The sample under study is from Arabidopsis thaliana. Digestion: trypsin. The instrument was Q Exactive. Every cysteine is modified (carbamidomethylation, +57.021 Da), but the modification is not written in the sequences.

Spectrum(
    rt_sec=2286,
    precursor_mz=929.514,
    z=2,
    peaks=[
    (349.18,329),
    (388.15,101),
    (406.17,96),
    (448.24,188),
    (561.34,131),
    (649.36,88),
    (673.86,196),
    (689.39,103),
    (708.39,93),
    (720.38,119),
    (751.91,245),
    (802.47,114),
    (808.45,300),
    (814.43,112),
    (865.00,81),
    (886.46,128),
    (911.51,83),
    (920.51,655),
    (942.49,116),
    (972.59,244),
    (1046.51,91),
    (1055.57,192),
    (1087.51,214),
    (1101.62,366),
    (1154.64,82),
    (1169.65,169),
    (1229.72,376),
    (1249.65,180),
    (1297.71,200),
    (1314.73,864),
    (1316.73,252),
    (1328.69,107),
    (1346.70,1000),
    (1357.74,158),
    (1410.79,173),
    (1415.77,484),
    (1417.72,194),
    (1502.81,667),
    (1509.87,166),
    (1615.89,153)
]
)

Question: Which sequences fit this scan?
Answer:
* ELLSGEKEGLLQLVSDK (very strong)

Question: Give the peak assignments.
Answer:
349.18 y3
448.24 y4
649.36 b12²⁺
689.39 y6
708.39 y13²⁺
751.91 y14²⁺
802.47 y7
808.45 y15²⁺
865.00 y16²⁺
886.46 b8
920.51 precursor-H2O²⁺
972.59 y9
1101.62 y10
1169.65 b11
1229.72 y11
1297.71 b12
1410.79 b13
1415.77 y13
1502.81 y14
1509.87 b14
1615.89 y15

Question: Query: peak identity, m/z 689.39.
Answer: It is y6 at m/z 689.39: the last 6 residues (QLVSDK), charge 1+.

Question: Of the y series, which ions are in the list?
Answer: y3, y4, y6, y7, y9, y10, y11, y13, y14, y15 and y16.

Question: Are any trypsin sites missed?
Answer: Cleavage was missed after K7, for a total of 1.

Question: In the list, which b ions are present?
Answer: b8, b11, b12, b13 and b14.